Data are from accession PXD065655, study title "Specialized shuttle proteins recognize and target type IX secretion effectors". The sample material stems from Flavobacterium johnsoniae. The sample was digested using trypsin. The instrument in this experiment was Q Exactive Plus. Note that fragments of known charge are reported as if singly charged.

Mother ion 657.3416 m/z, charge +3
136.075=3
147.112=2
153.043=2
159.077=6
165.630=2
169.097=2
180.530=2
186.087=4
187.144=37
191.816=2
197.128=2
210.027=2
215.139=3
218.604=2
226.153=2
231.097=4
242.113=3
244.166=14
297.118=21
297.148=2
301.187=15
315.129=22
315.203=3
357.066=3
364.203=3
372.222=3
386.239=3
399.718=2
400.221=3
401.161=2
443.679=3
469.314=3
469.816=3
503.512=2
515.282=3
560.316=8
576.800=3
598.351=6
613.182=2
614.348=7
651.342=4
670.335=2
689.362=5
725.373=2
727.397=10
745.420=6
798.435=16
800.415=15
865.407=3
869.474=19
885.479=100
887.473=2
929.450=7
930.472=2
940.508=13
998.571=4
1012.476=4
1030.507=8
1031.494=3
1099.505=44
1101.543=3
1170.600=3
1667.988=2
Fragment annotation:
147.112	y1+
226.153	b5-H2O++
244.166	y2+
315.203	y3+
364.203	b7++
386.239	y4+
399.718	b8++
469.314	b5+
515.282	y5+
576.800	b12-H2O++
598.351	b6+
614.348	y6+
651.342	precursor-H2O+++
727.397	b7+
798.435	b8+
800.415	y7+
869.474	b9+
929.450	y8+
940.508	b10+
1030.507	y9+
1101.543	y10+
1170.600	b12+
Top candidate: KAVVAEEAAATEE(+57.02)VEAAPK (90%)
Modified residues: carbamidomethylation on E13
Mass error: +1.3 ppm
Bond coverage: 14 of 18
Protein: Large ribosomal subunit protein bL21 (rplU, A5FJP5)
Observed mass: 1969.003 Da
Order taken from the database: K1-A5